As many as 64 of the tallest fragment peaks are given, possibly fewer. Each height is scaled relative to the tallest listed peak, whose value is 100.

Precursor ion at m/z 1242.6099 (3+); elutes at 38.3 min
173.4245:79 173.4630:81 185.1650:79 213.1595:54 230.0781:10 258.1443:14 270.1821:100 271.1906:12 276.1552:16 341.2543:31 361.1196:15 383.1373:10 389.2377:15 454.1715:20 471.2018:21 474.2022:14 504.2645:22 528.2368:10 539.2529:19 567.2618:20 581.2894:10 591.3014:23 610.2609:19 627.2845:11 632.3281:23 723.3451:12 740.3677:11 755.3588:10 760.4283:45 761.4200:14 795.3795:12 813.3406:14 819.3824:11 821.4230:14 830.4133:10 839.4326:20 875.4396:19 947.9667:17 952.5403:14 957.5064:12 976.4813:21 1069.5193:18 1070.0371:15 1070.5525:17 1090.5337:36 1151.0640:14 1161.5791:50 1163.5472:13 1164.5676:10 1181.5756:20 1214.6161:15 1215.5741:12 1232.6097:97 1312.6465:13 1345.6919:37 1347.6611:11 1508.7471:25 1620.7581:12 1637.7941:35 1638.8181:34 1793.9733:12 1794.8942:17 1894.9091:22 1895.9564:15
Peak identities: b3 at 270.1821, y11 at 1232.6097, a2 at 185.1650, b2 at 213.1595, y10 at 1161.5791, y6 at 760.4283, y12 at 1345.6919, y9 at 1090.5337, y14 at 1637.7941, y13 at 1508.7471, y5 at 632.3281, y4 at 504.2645, y17 at 1894.9091, y8 at 976.4813, b14 at 1181.5756, b11 at 839.4326, y7 at 875.4396, y20++ at 1069.5193, y17++ at 947.9667, y2 at 276.1552, y11-H2O at 1214.6161, y3 at 389.2377, internal INDM at 474.2022, y21++ at 1151.0640, b11-H2O at 821.4230, y2-H2O at 258.1443, b15 at 1312.6465, y11-NH3 at 1215.5741, y14-NH3 at 1620.7581, b14-NH3 at 1164.5676, y10++ at 581.2894, internal ND at 230.0781
Sequence: VIGVGGGGGNAINDMLYSGVTGVEYIAANTDKQDLEK - 0.90
Chemical formula: C160H257N43O57S
Error: -4.7 ppm
Intensity explained: 59%
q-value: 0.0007
Protein match: Cell division protein FtsZ (ftsZ, D5RBA6)
Position in protein: 13-49
Neutral mass: 3724.808 Da
Stretches of unproven order: V1-I2, V4-A11, I12-D14, S18-V20, T21-V23, E36-K37

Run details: Origin (species): Fusobacterium nucleatum subsp. nucleatum ATCC 23726. Protease: trypsin. The instrument in this experiment was Orbitrap Fusion; ions were fragmented by HCD.